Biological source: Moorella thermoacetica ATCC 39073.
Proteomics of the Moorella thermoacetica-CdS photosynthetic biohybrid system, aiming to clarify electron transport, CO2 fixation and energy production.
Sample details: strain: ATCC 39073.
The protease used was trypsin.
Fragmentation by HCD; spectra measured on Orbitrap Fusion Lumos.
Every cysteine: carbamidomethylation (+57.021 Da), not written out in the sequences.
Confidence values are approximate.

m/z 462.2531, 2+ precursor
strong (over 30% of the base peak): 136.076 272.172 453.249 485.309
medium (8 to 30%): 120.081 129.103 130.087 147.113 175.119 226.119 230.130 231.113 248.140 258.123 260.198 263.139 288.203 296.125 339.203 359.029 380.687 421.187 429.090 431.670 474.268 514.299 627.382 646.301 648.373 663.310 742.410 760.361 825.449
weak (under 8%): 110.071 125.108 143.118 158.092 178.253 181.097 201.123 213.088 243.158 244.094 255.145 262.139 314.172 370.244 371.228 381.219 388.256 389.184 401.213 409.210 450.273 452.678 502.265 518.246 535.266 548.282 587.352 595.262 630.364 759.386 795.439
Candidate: QFYPQLK (prob. 99%)
Modified residues: none; Molecular formula: C45H66N10O11; Monoisotopic mass: 922.4913 Da; Error: +0.4 ppm; Backbone bonds with an ion: 6 of 6; Observed mass: 922.492 Da
Assignments: 120.08 is imm(F); 129.10 is y1-H2O; 130.09 is y1-NH3; 136.08 is imm(Y); 147.11 is y1; 226.12 is int(PQ); 243.16 is y4 2+; 248.14 is a2; 258.12 is b2-H2O; 260.20 is y2; 339.20 is int(PQL); 370.24 is y3-H2O; 371.23 is y3-NH3; 388.26 is y3; 389.18 is int(YPQ); 421.19 is b3-H2O; 453.25 is precursor-H2O 2+; 485.31 is y4; 502.27 is int(YPQL); 646.30 is b5-H2O; 648.37 is y5; 759.39 is b6-H2O; 760.36 is b6-NH3; 795.44 is y6